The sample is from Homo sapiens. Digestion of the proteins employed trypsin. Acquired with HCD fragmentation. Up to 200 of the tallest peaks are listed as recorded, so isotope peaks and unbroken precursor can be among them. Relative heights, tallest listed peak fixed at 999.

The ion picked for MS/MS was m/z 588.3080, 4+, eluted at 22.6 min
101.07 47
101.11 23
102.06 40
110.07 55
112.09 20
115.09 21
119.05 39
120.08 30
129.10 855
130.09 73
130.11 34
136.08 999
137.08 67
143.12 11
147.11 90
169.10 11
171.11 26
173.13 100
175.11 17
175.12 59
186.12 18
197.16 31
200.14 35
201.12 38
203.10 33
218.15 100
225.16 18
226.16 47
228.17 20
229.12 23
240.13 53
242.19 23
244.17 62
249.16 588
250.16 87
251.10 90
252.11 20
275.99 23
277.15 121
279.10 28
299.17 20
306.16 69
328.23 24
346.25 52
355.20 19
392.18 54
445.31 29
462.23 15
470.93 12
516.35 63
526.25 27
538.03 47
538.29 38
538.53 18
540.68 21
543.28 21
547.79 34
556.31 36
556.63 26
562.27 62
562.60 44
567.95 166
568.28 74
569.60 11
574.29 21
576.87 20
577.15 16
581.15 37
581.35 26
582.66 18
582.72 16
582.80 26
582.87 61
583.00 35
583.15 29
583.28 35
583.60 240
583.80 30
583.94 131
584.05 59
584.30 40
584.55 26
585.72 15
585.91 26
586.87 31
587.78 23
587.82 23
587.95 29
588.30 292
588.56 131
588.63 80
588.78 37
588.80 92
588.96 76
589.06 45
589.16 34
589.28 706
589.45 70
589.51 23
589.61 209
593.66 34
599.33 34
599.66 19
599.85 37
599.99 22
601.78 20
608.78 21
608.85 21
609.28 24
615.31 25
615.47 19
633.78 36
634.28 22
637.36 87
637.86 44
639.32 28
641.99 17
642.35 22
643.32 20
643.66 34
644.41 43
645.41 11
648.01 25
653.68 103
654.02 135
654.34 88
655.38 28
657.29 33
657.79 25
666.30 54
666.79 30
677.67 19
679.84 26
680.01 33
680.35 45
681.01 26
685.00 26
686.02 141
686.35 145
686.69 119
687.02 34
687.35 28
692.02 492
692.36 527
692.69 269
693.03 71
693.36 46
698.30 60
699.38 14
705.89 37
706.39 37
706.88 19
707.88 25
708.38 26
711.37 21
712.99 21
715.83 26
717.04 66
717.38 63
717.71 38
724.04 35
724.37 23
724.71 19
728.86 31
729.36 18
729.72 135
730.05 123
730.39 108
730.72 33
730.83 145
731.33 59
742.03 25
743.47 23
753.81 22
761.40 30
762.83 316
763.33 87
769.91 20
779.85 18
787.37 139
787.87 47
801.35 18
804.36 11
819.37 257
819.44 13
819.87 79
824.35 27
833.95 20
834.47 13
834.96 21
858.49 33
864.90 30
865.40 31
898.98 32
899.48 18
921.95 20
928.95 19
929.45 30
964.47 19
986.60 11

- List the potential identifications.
  YLDYEKQHGTEKDVQAVKAK
Confidence in the match: 99%
Other candidates: none

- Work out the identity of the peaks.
  Imm-Q at 101.07, Imm-K at 101.11, Imm-E at 102.06, Imm-H at 110.07, y1-H2O at 129.10, y1-NH3 at 130.09, y1-H2O M+1 at 130.11, Imm-Y at 136.08, Imm-Y M+1 at 137.08, int(AV-CO) at 143.12, y1 at 147.11, int(AV) at 171.11, y2-H2O at 200.14, y2-NH3 at 201.12, y2 at 218.15, int(VK) at 228.17, int(LD) at 229.12, a2 at 249.16, a2 M+1 at 250.16, int(DY-CO) at 251.10, int(DY-CO) M+1 at 252.11, b2 at 277.15, int(DY) at 279.10, int(VQA) at 299.17, y3-H2O at 328.23, y3 at 346.25, b3 at 392.18, y4 at 445.31, y13+++ at 470.93, y5 at 516.35, b14+++ at 569.60, prec-H2O++++ at 583.80, prec-NH3++++ at 584.05, prec-NH3++++ M+1 at 584.30, prec-NH3++++ M+2 at 584.55, y16+++ at 599.33, y16+++ M+1 at 599.66, y16+++ M+2 at 599.99, y11++ at 608.85, b10-H2O++ at 609.28, y12++ at 637.36, y12++ M+1 at 637.86, y6 at 644.41, y17+++ at 653.68, y17+++ M+1 at 654.02, y18+++ at 692.02, y18+++ M+1 at 692.36, y18+++ M+2 at 692.69, y18+++ M+3 at 693.03, y13++ at 705.89, y13++ M+1 at 706.39, y19+++ at 729.72, y19+++ M+1 at 730.05, y19+++ M+2 at 730.39, y19+++ M+3 at 730.72, y7 at 743.47, y14-NH3++ at 761.40, y14++ at 769.91, b13++ at 804.36, y9 at 986.60

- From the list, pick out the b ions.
  b2, b3, b13 and b14.

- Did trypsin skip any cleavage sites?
  missed=3; after K6, K12 and K18.

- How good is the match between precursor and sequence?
  A theoretical m/z of 588.3064 puts the error at +2.7 ppm.

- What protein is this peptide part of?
  Protein RRP5 homolog (PDCD11, Q14690), residues 1838 to 1857.